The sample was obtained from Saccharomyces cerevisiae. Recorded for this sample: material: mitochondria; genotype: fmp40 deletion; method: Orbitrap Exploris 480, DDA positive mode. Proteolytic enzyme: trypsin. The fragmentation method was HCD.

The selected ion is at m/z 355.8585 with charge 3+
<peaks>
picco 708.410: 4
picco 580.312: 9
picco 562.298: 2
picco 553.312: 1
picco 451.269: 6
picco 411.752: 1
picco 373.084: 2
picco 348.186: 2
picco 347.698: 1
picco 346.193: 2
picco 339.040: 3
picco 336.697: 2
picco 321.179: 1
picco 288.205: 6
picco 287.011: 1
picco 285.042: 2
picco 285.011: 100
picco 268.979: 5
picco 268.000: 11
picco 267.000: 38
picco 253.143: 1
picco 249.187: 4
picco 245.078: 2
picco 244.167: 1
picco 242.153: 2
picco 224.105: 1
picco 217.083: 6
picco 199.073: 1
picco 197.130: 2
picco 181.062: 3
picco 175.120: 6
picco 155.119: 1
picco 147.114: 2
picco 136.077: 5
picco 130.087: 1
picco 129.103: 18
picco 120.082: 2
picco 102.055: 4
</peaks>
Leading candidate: DEIKEYLR, firm
Modified residues: none
Formula: C47H76N12O16
Bonds covered: 6 of 7
Organism: Saccharomyces cerevisiae
Measured neutral mass: 1064.554 Da
Peak identities:
mz,ion
580.312,y4
175.120,y1
451.269,y3
217.083,a2
288.205,y2
136.077,Y immonium
708.410,y5
102.055,E immonium
346.193,y5-17^2+
562.298,y4-18
245.078,b2